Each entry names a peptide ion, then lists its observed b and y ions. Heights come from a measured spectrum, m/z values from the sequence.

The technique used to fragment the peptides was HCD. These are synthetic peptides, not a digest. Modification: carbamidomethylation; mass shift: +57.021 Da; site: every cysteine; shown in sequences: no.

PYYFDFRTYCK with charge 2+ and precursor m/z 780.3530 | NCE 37
147.113 8 y1
261.123 87 b2
307.143 21 y2
424.187 14 b3
437.716 3 y6 2+
470.207 6 y3
568.763 3 y8 2+
571.255 11 y4
650.295 5 y9 2+
686.282 2 b5
727.356 8 y5
731.827 2 y10 2+
874.424 100 y6
989.452 26 y7
1136.519 38 y8
1299.583 50 y9
1462.646 17 y10

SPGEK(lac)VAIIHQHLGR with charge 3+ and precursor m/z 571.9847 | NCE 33
175.119 100 y1
185.092 47 b2
232.140 24 y2
242.114 19 b3
345.224 14 y3
371.156 16 b4
374.204 63 y6 2+
430.746 29 y7 2+
482.283 50 y4
487.288 14 y8 2+
522.807 51 y9 2+
572.341 33 y10 2+
610.342 69 y5
672.399 47 y11 2+
736.920 10 y12 2+
747.401 98 y6
765.431 96 y13 2+
854.462 13 b8
860.485 64 y7
973.569 29 y8
1044.606 53 y9
1143.675 12 y10

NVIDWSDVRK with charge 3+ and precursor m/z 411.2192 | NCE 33
147.113 23 y1
201.645 23 y3 2+
214.119 15 b2
259.158 2 y4 2+
302.674 15 y5 2+
303.214 11 y2
327.203 3 b3
395.714 29 y6 2+
402.282 100 y3
453.227 34 y7 2+
509.769 10 y8 2+
517.309 32 y4
604.341 91 y5
790.421 40 y6
905.448 39 y7

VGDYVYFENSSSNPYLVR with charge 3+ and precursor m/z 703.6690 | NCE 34
157.097 14 b2
175.119 100 y1
272.124 17 b3
274.187 13 y2
324.197 10 y5 2+
387.271 27 y3
435.187 13 b4
550.335 10 y4
633.310 6 y11 2+
647.388 53 y5
761.430 19 y6
848.462 19 y7
935.495 19 y8
1022.527 10 y9